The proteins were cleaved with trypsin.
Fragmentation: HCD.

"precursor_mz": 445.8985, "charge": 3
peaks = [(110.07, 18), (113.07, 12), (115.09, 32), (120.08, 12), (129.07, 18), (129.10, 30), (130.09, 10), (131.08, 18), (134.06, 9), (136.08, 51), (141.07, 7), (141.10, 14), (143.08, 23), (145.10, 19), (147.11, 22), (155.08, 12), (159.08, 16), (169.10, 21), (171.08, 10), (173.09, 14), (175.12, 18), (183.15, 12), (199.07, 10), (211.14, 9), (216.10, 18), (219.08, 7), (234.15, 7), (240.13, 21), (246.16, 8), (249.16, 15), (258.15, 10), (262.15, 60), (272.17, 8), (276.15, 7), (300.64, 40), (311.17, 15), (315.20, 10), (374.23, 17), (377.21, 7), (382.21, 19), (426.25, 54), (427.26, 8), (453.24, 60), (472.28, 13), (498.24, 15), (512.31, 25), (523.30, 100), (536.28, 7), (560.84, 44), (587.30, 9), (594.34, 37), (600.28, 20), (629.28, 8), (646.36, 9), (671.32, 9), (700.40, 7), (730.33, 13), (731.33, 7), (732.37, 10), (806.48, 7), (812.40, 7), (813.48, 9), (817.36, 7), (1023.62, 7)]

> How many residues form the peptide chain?
It contains 15 residues.

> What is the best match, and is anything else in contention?
1. AAPAAAAAM[+15.9949]APPGPR - 0.99

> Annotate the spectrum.
* 115.09 = a2
* 143.08 = b2
* 175.12 = y1
* 240.13 = b3
* 262.15 = y5^2
* 272.17 = y2
* 311.17 = b4
* 382.21 = b5
* 426.25 = y4
* 453.24 = b6
* 523.30 = y5
* 594.34 = y6
* 812.40 = y8

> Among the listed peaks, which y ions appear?
y1, y2, y4, y5, y6 and y8.

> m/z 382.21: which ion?
The signal at m/z 382.21 is annotated b5: the first 5 residues (AAPAA), charge 1+.